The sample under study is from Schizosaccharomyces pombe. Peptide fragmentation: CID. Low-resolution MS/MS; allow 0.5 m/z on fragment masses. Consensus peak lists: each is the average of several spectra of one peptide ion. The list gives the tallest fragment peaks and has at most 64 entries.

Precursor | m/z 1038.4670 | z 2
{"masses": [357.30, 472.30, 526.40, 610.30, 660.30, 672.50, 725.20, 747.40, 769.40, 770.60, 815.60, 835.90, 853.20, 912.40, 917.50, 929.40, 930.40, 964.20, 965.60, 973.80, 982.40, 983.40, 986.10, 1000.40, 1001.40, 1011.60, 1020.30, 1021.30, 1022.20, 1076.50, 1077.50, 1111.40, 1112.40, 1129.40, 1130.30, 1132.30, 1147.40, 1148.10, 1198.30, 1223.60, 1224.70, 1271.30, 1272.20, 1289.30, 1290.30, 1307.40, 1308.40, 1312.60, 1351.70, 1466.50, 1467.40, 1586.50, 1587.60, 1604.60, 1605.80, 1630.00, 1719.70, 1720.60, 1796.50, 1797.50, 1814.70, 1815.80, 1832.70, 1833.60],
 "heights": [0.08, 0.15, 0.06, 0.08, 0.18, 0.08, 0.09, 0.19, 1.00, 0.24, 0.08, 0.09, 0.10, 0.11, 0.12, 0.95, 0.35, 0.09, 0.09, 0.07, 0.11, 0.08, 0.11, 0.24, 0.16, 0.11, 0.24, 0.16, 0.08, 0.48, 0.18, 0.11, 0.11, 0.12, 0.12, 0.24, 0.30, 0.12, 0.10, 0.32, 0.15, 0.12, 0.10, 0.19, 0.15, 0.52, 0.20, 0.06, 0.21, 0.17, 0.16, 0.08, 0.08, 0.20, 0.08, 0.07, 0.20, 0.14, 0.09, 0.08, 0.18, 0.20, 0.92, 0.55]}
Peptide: STEEYDQFFC[+57.0215]PSIDIPK
Est. probability: 0.99
PTMs: carbamidomethylation on C10 | Calculated mass: 2074.9194 Da
Annotated peaks: 357.30 y3, 472.30 y4, 610.30 b5, 672.50 y6, 725.20 b6, 769.40 y7, 770.60 y7 isotope, 815.60 y13++, 853.20 b7, 912.40 y8-NH3, 929.40 y8, 930.40 y8 isotope, 982.40 b8-H2O, 1000.40 b8, 1001.40 b8 isotope, 1076.50 y9, 1077.50 y9 isotope, 1129.40 b9-H2O, 1147.40 b9, 1223.60 y10, 1224.70 y10 isotope, 1307.40 b10, 1308.40 b10 isotope, 1351.70 y11, 1586.50 b13-H2O, 1604.60 b13, 1719.70 b14, 1720.60 b14 isotope, 1814.70 b15-H2O, 1815.80 b15-H2O isotope, 1832.70 b15, 1833.60 b15 isotope